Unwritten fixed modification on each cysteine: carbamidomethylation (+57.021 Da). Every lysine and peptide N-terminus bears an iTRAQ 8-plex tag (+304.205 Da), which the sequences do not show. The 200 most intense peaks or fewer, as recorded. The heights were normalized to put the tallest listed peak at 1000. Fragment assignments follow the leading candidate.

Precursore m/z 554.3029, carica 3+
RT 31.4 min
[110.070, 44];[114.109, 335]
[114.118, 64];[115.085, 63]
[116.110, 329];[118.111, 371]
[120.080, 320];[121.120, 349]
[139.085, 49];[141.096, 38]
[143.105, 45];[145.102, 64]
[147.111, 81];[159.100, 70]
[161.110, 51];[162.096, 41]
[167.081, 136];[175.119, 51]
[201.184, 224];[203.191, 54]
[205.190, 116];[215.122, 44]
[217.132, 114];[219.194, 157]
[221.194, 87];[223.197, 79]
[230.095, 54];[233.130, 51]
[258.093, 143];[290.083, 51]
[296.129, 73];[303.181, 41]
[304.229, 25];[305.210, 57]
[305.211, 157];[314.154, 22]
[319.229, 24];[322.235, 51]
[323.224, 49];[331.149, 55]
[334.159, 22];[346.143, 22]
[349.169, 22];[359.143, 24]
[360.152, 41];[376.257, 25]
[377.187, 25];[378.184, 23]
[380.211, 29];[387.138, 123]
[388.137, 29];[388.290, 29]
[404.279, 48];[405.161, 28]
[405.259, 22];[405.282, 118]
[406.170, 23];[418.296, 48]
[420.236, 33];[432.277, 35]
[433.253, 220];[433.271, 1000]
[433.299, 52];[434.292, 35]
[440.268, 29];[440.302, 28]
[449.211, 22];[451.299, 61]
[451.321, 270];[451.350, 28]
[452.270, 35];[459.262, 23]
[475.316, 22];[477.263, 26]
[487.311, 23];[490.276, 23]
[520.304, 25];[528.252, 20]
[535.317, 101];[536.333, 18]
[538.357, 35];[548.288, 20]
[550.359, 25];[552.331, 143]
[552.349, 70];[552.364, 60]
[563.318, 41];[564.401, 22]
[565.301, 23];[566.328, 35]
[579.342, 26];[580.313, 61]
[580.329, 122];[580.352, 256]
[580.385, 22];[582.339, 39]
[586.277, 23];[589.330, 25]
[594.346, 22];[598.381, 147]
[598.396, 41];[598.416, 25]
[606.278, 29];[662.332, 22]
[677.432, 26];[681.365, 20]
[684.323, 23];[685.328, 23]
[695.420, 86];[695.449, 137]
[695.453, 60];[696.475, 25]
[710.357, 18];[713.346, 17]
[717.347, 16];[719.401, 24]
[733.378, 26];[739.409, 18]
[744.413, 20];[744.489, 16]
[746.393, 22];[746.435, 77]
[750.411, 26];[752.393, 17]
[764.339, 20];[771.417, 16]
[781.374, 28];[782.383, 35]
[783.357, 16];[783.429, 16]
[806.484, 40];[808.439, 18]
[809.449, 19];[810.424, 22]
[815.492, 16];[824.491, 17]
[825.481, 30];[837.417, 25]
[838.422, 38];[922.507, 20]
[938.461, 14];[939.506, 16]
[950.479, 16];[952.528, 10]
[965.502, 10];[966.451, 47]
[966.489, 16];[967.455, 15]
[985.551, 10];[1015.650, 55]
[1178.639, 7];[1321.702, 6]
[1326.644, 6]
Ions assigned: 451.321 = y1 +K, 598.381 = y2 +F, 695.449 = y3 +P, 824.491 = y4 +E, 433.271 = b1 +Q, 580.329 = b2 +F, 837.417 = b4 +PC, 966.451 = b5 +E, 434.292 = y1-NH3, 806.484 = y4-H2O, 966.489 = y5-H2O, 563.318 = b2-NH3, 405.282 = a1, 552.349 = a2, 938.461 = a5, 548.288 = precursor-H2O+++, 305.211 = whole tag, 114.109 = tag reporter, 114.118 = tag reporter, 116.110 = tag reporter, 118.111 = tag reporter, 121.120 = tag reporter, 967.455 = b5 isotope
Rank 1: QFPCEPFK
Est. probability: 98%
Modifications: only the fixed ones; Cleavages seen: 6 of 7; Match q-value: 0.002; From protein: Aspartate--tRNA ligase, cytoplasmic (DARS1, A0ABI7YHC1); Residues: 331-338; Organism: Felis catus; Observed mass: 1659.887 Da; Stretches of unproven order: P3-C4

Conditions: The sample was prepared from Felis catus. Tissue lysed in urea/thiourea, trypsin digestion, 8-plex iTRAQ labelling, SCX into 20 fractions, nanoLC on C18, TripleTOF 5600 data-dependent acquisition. Conditions of this sample: time: 7 days post-infection. Proteolysis: trypsin. MS instrument: TripleTOF 5600.